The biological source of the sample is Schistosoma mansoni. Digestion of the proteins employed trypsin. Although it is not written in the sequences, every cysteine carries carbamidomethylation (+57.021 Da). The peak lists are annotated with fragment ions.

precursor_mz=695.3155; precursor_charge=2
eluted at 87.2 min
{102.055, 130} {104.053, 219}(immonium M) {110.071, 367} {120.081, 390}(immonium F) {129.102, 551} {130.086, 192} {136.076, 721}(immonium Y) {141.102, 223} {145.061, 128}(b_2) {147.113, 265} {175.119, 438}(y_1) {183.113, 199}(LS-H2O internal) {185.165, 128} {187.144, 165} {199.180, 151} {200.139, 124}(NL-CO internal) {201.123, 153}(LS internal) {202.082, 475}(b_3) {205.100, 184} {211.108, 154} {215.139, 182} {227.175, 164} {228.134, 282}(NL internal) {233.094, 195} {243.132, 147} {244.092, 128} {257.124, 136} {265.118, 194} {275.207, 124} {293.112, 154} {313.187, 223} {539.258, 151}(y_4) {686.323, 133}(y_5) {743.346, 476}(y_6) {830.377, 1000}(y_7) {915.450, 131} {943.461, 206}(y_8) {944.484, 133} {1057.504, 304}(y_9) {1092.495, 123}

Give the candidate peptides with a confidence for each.
* SGGMNLSGFSNYR: confident

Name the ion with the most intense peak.
Identity of m/z 830.377: y_7 - the last 7 residues (SGFSNYR), charge 1+.

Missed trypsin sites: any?
Missed sites: 0.

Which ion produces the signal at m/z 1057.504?
m/z 1057.504 is identified as y_9, representing the last 9 residues (NLSGFSNYR), charge 1+.

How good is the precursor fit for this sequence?
The expected m/z is 695.3144, making the error +1.5 ppm.